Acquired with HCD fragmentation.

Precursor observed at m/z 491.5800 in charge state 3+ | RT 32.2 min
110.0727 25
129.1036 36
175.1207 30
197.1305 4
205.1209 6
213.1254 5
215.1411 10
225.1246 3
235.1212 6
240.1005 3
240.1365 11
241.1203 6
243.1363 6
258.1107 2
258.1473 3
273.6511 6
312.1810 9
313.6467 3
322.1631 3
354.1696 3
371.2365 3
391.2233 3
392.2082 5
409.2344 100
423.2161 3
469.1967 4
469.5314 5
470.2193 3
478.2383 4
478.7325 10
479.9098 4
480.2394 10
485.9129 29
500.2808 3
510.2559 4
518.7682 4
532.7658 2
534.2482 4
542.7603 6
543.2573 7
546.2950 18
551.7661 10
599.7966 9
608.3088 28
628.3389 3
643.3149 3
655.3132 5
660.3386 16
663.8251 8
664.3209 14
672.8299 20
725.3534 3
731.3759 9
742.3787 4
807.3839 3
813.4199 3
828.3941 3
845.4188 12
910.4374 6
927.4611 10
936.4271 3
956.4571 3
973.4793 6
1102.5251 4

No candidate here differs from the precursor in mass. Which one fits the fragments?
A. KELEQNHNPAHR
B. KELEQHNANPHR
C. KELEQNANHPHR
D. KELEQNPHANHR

Best fit: C

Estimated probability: 0.90
Marked peaks: y1 175.12, y2 312.18, y3 409.23, y3^2 205.12, y4 546.30, y4^2 273.65, y5 660.34, y6 731.38, y7 845.42, y7^2 423.22, y8 973.48, y9 1102.53, y9^2 551.77, y10^2 608.31, y11^2 672.83, b2 258.15, b3 371.24, b4 500.28, b5 628.34, b6 742.38, b7 813.42, b8 927.46, b9^2 532.77, y3-H2O 391.22, y3-NH3 392.21, y5-NH3 643.31, y5-NH3^2 322.16, y7-NH3 828.39, y8-NH3 956.46, y8-NH3^2 478.73, y9-H2O^2 542.76, y9-NH3^2 543.26, y10-NH3^2 599.80, y11-H2O^2 663.83, y11-NH3^2 664.32, b2-H2O 240.14, b2-NH3 241.12, b6-NH3 725.35, b8-NH3 910.44, prec-NH3^3 485.91, int EL-CO 215.14, int EL-H2O 225.12, int HP 235.12, int EQ-H2O 240.10, int EL 243.14, int EQ 258.11, immonium H 110.07